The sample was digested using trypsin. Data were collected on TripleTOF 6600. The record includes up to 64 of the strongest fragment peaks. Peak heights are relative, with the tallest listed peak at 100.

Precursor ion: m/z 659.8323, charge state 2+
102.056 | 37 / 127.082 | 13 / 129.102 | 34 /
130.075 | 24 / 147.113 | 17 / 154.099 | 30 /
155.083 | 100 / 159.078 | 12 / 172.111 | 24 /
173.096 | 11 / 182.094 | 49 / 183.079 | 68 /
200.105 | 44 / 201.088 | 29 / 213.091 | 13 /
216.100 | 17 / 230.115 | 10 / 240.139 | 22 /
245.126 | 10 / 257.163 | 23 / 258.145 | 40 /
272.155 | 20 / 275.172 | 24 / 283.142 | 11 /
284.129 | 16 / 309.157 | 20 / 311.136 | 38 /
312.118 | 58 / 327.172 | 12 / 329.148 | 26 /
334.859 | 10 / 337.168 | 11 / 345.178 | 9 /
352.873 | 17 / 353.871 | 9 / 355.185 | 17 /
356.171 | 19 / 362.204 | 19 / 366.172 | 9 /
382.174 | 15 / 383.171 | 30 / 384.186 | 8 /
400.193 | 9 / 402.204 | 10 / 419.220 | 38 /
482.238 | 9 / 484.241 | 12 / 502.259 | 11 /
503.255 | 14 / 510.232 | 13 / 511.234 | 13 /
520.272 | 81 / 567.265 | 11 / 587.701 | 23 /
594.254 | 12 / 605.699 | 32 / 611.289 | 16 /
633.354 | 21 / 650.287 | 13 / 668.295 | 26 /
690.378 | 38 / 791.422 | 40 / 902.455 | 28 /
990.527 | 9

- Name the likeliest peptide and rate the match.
  QAEAQTGITGSQK
Certainty: high
Next best: none in contention

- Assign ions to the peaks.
  520.272: y(5)
183.079: b(2)-NH3
312.118: b(3)-NH3
182.094: b(2)-H2O
200.105: b(2)
791.422: y(8)
258.145: y(2)-NH3
311.136: b(3)-H2O
419.220: y(4)
690.378: y(7)
102.056: Imm-E
129.102: y(1)-H2O
201.088: int(AE)
902.455: y(9)-NH3
329.148: b(3)
668.295: b(7)-H2O
172.111: a(2)
275.172: y(2)
257.163: y(2)-H2O
633.354: y(6)
362.204: y(3)
216.100: int(SQ)
147.113: y(1)
611.289: b(6)-H2O
382.174: b(4)-H2O
503.255: y(5)-NH3
510.232: b(5)-H2O
159.078: int(TG)
502.259: y(5)-H2O
402.204: y(4)-NH3
230.115: int(QT)
345.178: y(3)-NH3
990.527: y(10)

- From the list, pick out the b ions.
  b2 and b3.

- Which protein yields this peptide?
  2-oxoglutarate dehydrogenase E1/E2 component (odhA, Q8NRC3), residues 814 to 826.

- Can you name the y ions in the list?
  y1, y2, y3, y4, y5, y6, y7, y8 and y10.